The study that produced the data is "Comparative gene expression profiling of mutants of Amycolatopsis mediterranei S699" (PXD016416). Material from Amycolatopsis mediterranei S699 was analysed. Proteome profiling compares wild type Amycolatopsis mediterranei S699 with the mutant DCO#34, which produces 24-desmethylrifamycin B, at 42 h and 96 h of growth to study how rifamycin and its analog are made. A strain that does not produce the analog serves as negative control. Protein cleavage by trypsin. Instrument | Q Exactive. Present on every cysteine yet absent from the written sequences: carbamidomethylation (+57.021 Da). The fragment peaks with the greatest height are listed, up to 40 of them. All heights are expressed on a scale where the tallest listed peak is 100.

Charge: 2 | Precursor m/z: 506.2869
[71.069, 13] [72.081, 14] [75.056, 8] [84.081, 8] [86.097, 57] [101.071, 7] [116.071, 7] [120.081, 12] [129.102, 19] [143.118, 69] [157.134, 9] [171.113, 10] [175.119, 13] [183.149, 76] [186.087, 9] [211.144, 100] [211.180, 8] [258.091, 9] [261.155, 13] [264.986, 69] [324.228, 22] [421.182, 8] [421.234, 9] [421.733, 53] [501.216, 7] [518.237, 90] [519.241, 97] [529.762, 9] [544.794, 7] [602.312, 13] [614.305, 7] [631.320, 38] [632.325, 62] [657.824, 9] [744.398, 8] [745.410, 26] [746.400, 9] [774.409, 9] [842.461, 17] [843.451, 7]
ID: GIPLLPCNK (confidence 0.99)
PTMs: only the fixed ones; Molecular formula: C45H78N12O12S; Measured neutral mass: 1010.559 Da; Order taken from the database: G1-I2, N8-K9
Fragment matches:
518.237: y4
143.118: a2
86.097: imm L/I
631.320: y5
324.228: internal-IPL
129.102: y1-H2O
261.155: y2
171.113: b2
421.234: y7^2
744.398: y6
84.081: imm K-NH3
421.182: y3
501.216: y4-NH3
614.305: y5-NH3